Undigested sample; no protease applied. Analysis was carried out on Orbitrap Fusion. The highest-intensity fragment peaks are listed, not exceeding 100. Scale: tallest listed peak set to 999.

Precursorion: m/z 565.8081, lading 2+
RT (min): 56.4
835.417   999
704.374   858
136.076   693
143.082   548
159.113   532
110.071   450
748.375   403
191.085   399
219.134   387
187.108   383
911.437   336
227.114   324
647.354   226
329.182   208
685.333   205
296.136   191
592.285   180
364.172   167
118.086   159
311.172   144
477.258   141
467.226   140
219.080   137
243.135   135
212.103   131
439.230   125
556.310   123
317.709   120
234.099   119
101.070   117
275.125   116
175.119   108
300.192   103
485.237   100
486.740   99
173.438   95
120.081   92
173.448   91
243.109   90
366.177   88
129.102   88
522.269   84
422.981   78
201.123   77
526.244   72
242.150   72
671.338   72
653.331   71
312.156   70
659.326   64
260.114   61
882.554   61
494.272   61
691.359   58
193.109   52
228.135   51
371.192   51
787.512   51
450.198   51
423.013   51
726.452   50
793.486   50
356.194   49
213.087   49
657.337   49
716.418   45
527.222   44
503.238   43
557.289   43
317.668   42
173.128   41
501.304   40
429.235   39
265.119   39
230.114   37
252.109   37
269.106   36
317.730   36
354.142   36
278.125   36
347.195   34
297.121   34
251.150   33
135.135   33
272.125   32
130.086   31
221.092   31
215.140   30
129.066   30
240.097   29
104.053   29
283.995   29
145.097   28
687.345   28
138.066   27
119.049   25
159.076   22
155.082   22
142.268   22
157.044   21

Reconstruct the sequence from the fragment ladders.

The precursor ion (m/z 565.8081, charge 2+) has a neutral mass of 1129.602 Da.

y ladder from the C-terminus, baseline water + proton = 19.018:
y1 118.086: +99.068 = V
y2 219.134: +101.048 = T
y3 347.195: +128.061 = Q
Beyond the last y ion, up to the whole peptide (MH+): 783.41 = a stretch that the mass alone does not identify

Stepping through the b ions from the N-terminus, beginning from a proton (1.007):
b2 187.108: +186.101 = possibly S + V
b3 300.192: +113.084 = L/I
b4 429.235: +129.043 = E
b5 557.289: +128.054 = Q
b(n) 671.338: +114.049 = perhaps N, or G + G

Joining the ladders at b 671.338 and y 347.195: 113.08 = L/I

Partial sequence: [186.101]LEQ[114.049]LQTV. Any L could be I.

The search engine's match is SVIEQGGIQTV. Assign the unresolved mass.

SV accounts for the 186.101 gap (calc. 186.100).
GG accounts for the 114.049 gap (calc. 114.043).
The whole peptide comes to 1129.598 Da, against 1129.602 measured.

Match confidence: confident
What each peak is: 118.086: y1 | 219.134: y2 | 347.195: y3 | 187.108: b2 | 300.192: b3 | 429.235: b4 | 557.289: b5 | 671.338: b7 | 201.123: y2-H2O | 329.182: y3-H2O | 556.310: y6-H2O | 653.331: b7-H2O | 159.113: a2 | 101.070: Q immonium